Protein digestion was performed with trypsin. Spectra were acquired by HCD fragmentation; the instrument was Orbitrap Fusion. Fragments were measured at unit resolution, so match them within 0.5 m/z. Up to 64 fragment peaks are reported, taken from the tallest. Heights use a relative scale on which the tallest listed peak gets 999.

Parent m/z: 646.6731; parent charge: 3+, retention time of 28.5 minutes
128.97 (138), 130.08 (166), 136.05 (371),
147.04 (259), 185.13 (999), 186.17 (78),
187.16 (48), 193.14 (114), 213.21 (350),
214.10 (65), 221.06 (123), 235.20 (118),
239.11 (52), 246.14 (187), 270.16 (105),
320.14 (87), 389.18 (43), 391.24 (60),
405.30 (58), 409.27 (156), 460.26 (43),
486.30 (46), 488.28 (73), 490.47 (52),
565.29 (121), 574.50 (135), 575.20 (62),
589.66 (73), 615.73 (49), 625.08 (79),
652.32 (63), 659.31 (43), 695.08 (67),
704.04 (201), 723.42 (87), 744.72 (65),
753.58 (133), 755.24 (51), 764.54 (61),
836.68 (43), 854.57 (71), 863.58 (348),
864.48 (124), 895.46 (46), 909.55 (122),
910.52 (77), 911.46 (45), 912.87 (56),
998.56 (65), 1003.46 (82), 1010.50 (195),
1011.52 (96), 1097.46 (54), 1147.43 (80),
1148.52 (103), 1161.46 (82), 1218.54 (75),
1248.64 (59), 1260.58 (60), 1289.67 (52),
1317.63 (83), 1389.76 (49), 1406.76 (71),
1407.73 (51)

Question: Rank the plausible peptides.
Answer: IVGYVGTTHTGEASGVYVK
Confidence: 99%

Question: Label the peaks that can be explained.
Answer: 147.04 = y1 | 246.14 = y2 | 409.27 = y3 | 565.29 = y5 | 652.32 = y6 | 723.42 = y7 | 909.55 = y9 | 1010.50 = y10 | 1147.43 = y11 | 574.50 = y11(2+) | 1248.64 = y12 | 625.08 = y12(2+) | 1406.76 = y14 | 704.04 = y14(2+) | 753.58 = y15(2+) | 863.58 = y17(2+) | 912.87 = y18(2+) | 213.21 = b2 | 270.16 = b3 | 130.08 = y1-NH3 | 391.24 = y3-H2O | 854.57 = y17-H2O(2+) | 185.13 = a2 | 136.05 = imm(Y) | 1011.52 = y10 isotope | 1407.73 = y14 isotope